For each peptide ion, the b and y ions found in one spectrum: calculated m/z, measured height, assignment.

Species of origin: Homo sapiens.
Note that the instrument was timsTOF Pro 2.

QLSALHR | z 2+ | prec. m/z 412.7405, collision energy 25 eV
242.150 | 49 "b2"; 312.178 | 34 "y2"; 400.219 | 39 "b4"; 425.262 | 36 "y3"; 496.299 | 43 "y4"; 583.331 | 100 "y5"; 650.362 | 26 "b6"; 696.415 | 12 "y6"

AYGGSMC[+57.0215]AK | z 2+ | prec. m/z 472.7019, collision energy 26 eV
235.108 | 67 "b2"; 378.181 | 44 "y3"; 509.221 | 41 "y4"; 596.253 | 41 "y5"; 653.275 | 40 "y6"; 710.296 | 100 "y7"; 727.254 | 19 "b7"; 873.359 | 15 "y8"

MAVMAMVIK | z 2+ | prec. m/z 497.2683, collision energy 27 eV
302.153 | 100 "b3"; 433.194 | 68 "b4"; 490.306 | 85 "y4"; 504.231 | 81 "b5"; 561.343 | 98 "y5"; 692.383 | 87 "y6"; 791.452 | 89 "y7"; 862.489 | 91 "y8"

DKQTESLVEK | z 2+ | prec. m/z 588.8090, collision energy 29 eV
276.155 | 65 "y2"; 372.188 | 19 "b3"; 375.224 | 82 "y3"; 473.235 | 69 "b4"; 488.308 | 100 "y4"; 575.340 | 78 "y5"; 704.383 | 68 "y6"; 805.430 | 57 "y7"; 901.463 | 85 "b8"; 933.489 | 50 "y8"
1030.505 | 36 "b9"

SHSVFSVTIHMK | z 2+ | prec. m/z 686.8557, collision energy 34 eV
312.130 | 7 "b3"; 411.199 | 100 "b4"; 415.212 | 50 "y3"; 528.296 | 41 "y4"; 629.344 | 88 "y5"; 815.444 | 71 "y7"; 845.415 | 63 "b8"; 958.499 | 42 "b9"; 962.513 | 76 "y8"; 1061.581 | 29 "y9"
1095.558 | 23 "b10"; 1148.613 | 68 "y10"

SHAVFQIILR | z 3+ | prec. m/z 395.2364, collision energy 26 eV
288.203 | 59 "y2"; 296.135 | 50 "b3"; 395.204 | 100 "b4"; 401.287 | 87 "y3"; 514.371 | 67 "y4"; 542.272 | 69 "b5"; 642.430 | 57 "y5"

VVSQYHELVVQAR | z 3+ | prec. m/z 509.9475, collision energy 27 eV
473.283 | 38 "y4"; 476.272 | 58 "y8^2"; 557.804 | 57 "y9^2"; 572.352 | 60 "y5"; 621.833 | 85 "y10^2"; 665.349 | 100 "y11^2"; 685.436 | 37 "y6"; 714.883 | 36 "y12^2"; 814.478 | 53 "y7"; 951.537 | 47 "y8"
956.484 | 41 "b8"; 1114.600 | 49 "y9"

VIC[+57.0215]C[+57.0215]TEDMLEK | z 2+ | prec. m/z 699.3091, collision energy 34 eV
373.190 | 25 "b3"; 389.239 | 82 "y3"; 635.307 | 59 "y5"; 764.349 | 30 "y6"; 865.397 | 82 "y7"; 878.338 | 73 "b7"; 1025.428 | 80 "y8"; 1185.458 | 100 "y9"

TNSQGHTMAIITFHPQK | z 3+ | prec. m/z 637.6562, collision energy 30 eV
492.287 | 71 "y8^2"; 656.352 | 30 "y5"; 740.890 | 58 "y13^2"; 757.399 | 48 "y6"; 770.372 | 82 "b14^2"; 848.435 | 72 "y15^2"; 905.457 | 100 "y16^2"; 928.394 | 27 "b9"; 983.567 | 46 "y8"; 1041.478 | 56 "b10"
1286.693 | 79 "y11"